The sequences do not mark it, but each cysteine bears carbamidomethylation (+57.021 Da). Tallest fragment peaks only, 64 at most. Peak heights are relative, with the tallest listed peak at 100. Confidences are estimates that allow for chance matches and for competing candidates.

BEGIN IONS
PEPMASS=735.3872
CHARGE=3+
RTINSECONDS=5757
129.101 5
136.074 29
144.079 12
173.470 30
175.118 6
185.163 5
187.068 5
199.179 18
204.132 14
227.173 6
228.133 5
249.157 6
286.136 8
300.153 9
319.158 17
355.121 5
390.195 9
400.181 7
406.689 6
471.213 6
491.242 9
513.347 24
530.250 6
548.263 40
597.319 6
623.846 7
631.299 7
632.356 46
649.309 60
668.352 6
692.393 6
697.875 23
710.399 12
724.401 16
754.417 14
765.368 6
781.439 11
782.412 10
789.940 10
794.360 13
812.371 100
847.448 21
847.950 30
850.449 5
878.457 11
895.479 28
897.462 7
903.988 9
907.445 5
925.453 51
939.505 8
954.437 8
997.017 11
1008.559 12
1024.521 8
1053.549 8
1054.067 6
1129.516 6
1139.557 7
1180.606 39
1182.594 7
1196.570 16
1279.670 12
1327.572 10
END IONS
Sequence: LIGPESLANIGDVLYTGTADGK 99%
Modified residues: none
Chemical formula: C97H158N24O34
Monoisotopic mass: 2203.1372 Da
Mass error: +1.2 ppm
Share of listed intensity explained: 61%
Cleavages seen: 16 of 21
Precursor neutral mass: 2203.140 Da
Peak annotations:
y2 204.132
y3 319.158
y4 390.195
y5 491.242
y6 548.263
y7 649.309
y8 812.371
y8++ 406.689
y9 925.453
y10 1024.521
y11 1139.557
y12 1196.570
b2 227.173
b6 597.319
b7 710.399
b8 781.439
b9 895.479
b10 1008.559
b12 1180.606
b13 1279.670
y1-H2O 129.101
y6-H2O 530.250
y7-H2O 631.299
y8-H2O 794.360
y9-H2O 907.445
b7-H2O 692.393
b9-NH3 878.457
a2 199.179
int(AD) 187.068
int(NI) 228.133
int(IGD) 286.136
int(NIGD) 400.181
immonium Y 136.074

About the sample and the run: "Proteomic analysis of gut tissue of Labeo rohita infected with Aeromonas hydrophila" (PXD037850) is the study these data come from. The sample material stems from Labeo rohita. Conditions of this sample: material: intestine tissue; treatment: vehicle (PBS injection); time: 48 hours post infection. Proteins were cut into peptides with trypsin. Note that the data were acquired on Orbitrap Fusion with HCD fragmentation.